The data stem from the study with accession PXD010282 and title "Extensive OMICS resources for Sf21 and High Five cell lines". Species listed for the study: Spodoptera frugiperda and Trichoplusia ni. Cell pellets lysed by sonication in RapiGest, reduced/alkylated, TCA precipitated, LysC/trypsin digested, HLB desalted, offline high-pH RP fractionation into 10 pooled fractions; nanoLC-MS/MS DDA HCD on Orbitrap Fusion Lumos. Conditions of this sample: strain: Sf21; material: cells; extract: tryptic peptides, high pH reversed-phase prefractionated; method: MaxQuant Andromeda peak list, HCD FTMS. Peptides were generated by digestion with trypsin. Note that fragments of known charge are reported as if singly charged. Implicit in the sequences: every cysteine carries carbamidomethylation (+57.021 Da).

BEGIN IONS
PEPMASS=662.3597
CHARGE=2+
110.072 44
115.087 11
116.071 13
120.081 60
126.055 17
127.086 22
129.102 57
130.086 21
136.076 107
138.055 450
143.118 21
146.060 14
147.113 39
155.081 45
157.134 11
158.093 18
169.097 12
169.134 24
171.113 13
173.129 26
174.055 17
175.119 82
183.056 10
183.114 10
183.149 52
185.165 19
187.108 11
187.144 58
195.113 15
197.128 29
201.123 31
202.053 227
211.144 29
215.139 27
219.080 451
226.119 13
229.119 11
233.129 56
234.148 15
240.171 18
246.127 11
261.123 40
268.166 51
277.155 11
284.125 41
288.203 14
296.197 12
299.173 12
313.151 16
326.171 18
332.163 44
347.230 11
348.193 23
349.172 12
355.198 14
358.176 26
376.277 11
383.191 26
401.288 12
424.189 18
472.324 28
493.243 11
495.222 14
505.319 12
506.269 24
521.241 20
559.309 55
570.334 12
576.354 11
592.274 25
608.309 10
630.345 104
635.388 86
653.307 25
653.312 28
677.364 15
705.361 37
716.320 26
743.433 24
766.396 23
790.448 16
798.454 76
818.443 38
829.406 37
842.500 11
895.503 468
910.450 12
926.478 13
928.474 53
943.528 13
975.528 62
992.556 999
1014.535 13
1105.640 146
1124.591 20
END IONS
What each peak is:
* 175.119 = y1 +R
* 288.203 = y2 +L
* 401.288 = y3 +L
* 472.324 = y4 +A
* 635.388 = y5 +Y
* 798.454 = y6 +Y
* 895.503 = y7 +P
* 992.556 = y8 +P
* 1105.640 = y9 +L
* 219.080 = b2 +AM[+15.9949]
* 332.163 = b3 +L
* 158.093 = y1-NH3
* 975.528 = y8-NH3
* 155.081 = b2-CH4SO
* 268.166 = b3-CH4SO
* 183.149 = int LP-CO
* 195.113 = int PP
* 211.144 = int LP
* 233.129 = int PY-CO
* 261.123 = int PY
* 348.193 = int YAL
* 358.176 = int PPY
* 424.189 = int PYY
* 495.222 = int PYYA
* 521.241 = int PPYY
* 592.274 = int PPYYA
* 608.309 = int PYYAL
* 705.361 = int PPYYAL
* 136.076 = imm. Y
Top hit: AM[+15.9949]LPPYYALLR, confident
Monoisotopic mass: 1322.7057 Da; Precursor mass error: -0.6 ppm; Bonds covered: 9 of 10; Residues the ladder does not order: A1-M2